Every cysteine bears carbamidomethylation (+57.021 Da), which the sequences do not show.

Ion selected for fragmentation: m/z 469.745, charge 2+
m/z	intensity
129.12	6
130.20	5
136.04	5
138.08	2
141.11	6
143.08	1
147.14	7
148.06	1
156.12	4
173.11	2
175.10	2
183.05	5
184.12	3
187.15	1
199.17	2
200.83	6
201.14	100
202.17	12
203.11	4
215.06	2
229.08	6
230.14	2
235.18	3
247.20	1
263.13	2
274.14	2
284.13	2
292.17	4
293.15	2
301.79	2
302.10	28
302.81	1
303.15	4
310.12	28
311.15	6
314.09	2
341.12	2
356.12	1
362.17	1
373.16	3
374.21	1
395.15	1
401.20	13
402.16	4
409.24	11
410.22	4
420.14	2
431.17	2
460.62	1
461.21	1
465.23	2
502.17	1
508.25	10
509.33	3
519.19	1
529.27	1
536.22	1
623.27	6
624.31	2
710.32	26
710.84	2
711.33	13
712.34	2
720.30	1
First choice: DLSDVVYK
Posterior probability: 99%
Modifications: none | Matched intensity: 54% | Cleavages seen: 6 of 7 | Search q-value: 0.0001 | Source protein: Protein translocase subunit SecA (secA, Q10VW7) | Location: 407-414 | Organism: Trichodesmium erythraeum | Observed mass: 937.475 Da | Order not fixed by the main ion series: D1-L2
Peaks accounted for: 129.12 y1-H2O, 136.04 imm Y, 147.14 y1, 201.14 a2, 229.08 b2, 292.17 y2-H2O, 310.12 y2, 409.24 y3, 508.25 y4, 509.33 y4 isotope, 623.27 y5, 624.31 y5 isotope, 710.32 y6

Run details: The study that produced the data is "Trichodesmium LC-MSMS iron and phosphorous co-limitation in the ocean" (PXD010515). Organism: Trichodesmium erythraeum IMS101. Experimental condition: strain: IMS101. The proteins underwent trypsin digestion. MS/MS acquired on Orbitrap Fusion. Fragment tolerance: 0.5 m/z.